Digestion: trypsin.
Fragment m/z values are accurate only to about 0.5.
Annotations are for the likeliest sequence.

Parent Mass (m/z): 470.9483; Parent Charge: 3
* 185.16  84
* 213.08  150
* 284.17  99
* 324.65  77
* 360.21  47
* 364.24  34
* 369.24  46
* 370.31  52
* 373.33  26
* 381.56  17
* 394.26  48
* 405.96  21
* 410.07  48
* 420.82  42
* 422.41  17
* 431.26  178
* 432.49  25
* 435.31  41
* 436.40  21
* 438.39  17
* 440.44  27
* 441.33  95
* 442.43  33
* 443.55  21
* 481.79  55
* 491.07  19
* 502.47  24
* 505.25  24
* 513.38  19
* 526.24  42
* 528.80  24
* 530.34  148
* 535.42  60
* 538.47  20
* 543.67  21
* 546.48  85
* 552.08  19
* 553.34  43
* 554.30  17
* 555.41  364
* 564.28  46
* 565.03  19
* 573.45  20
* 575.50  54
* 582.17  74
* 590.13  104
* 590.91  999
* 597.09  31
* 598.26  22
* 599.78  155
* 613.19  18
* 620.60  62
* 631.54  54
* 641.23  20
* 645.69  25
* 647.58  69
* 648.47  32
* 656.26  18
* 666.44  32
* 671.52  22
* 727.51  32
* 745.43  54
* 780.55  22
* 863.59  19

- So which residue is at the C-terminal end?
  K, lysine.

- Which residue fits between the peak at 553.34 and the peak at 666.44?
  The peaks are 113.10 apart, matching leucine or isoleucine (L/I) with residue mass 113.08.

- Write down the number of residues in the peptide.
  15 residues in total.

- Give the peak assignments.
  {"360.21": "y4", "431.26": "y5 +A", "530.34": "y6 +V", "745.43": "y8 +NT", "373.33": "y8(2+)", "564.28": "y12(2+)", "599.78": "y13(2+) +A", "213.08": "b2 +VL", "284.17": "b3 +A", "553.34": "b6 +PAT", "666.44": "b7 +L", "780.55": "b8 +N", "441.33": "b9(2+) +T", "555.41": "y12-H2O(2+)", "590.91": "y13-H2O(2+)", "185.16": "a2", "554.30": "b6 13C"}

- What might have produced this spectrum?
  VLAPATLNTVAAAAK [secure]

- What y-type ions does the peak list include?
  y4, y5, y6, y8, y12 and y13.

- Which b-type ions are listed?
  b2, b3, b6, b7, b8 and b9.

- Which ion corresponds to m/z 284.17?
  The peak at m/z 284.17 comes from b3, that is, the first 3 residues (VLA), charge 1+.